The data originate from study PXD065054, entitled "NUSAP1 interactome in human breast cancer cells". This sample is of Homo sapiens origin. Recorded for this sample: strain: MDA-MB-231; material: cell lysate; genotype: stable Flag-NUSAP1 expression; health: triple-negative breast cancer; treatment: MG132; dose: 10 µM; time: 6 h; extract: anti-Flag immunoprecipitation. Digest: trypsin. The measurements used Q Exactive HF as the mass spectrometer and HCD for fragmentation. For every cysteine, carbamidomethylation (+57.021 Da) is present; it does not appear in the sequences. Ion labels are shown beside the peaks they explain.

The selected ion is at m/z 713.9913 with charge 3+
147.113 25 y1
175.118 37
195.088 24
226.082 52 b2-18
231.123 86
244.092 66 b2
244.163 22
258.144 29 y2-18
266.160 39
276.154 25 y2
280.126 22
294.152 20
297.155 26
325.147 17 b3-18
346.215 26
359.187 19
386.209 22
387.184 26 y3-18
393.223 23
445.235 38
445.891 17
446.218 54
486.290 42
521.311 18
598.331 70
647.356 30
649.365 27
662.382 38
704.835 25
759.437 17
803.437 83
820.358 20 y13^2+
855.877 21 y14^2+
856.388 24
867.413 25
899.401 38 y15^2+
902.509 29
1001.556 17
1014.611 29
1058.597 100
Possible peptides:
1. ENVSALDM(+15.99)EKESEEKEEK	90%
Calculated monoisotopic mass: 2138.9525 Da
Matched intensity: 23%
Bonds covered: 6 of 17
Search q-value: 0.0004
Source protein: Pinin (PNN, Q9H307)
Protein's organism: Homo sapiens
Residues the ladder does not order: E1-N2, L6-E16